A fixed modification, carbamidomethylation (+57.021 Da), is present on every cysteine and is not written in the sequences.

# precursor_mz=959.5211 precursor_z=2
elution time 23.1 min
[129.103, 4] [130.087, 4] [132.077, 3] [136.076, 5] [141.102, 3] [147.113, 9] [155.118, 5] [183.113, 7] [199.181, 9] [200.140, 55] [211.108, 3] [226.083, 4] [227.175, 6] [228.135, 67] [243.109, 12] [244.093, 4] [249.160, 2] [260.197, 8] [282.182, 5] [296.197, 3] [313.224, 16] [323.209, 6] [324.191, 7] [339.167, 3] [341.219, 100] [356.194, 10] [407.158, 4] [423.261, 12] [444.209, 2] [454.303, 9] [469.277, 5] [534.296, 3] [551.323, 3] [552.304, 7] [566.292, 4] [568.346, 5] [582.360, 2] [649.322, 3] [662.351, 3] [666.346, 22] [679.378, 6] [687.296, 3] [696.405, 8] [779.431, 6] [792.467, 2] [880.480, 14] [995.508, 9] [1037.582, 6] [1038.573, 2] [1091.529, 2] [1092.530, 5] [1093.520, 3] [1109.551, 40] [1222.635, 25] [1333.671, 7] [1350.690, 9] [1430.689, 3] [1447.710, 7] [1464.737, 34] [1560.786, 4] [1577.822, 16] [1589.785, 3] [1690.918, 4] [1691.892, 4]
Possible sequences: {"NLLINQINDTINEYLK": "99%"}
Monoisotopic mass: 1917.0207 Da
Precursor error: +3.6 ppm
Intensity explained: 90%
Backbone bonds with an ion: 14 of 15
Neutral mass: 1917.028 Da
Residues whose order the peaks leave open: N1-L2
Peak identities:
| m/z | ion |
|---|---|
| 129.103 | y1-18 |
| 130.087 | y1-17 |
| 136.076 | Imm-Y |
| 147.113 | y1 |
| 199.181 | LL-28 internal |
| 200.140 | a2 |
| 211.108 | b2-17 |
| 226.083 | NE-18 internal |
| 227.175 | LL internal |
| 228.135 | b2 |
| 243.109 | NQ internal |
| 244.093 | NE internal |
| 260.197 | y2 |
| 313.224 | a3 |
| 323.209 | b3-18 |
| 324.191 | b3-17 |
| 341.219 | b3 |
| 356.194 | INQ internal |
| 407.158 | NEY internal |
| 423.261 | y3 |
| 444.209 | INDT internal |
| 454.303 | b4 |
| 469.277 | LINQ internal |
| 534.296 | y4-18 |
| 551.323 | b5-17 |
| 552.304 | y4 |
| 568.346 | b5 |
| 649.322 | y5-17 |
| 666.346 | y5 |
| 679.378 | b6-17 |
| 696.405 | b6 |
| 779.431 | y6 |
| 792.467 | b7-17 |
| 880.480 | y7 |
| 995.508 | y8 |
| 1092.530 | y9-17 |
| 1109.551 | y9 |
| 1222.635 | y10 |
| 1333.671 | y11-17 |
| 1350.690 | y11 |
| 1447.710 | y12-17 |
| 1464.737 | y12 |
| 1560.786 | y13-17 |
| 1577.822 | y13 |
| 1690.918 | y14 |

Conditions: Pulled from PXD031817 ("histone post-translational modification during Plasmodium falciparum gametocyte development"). Sampled organism(s): Plasmodium falciparum 3D7. Experimental condition: strain: 3D7; material: gametocytes; extract: acid-extracted histones, in-gel digest. Digestion of the proteins employed trypsin. Run on Q Exactive Plus.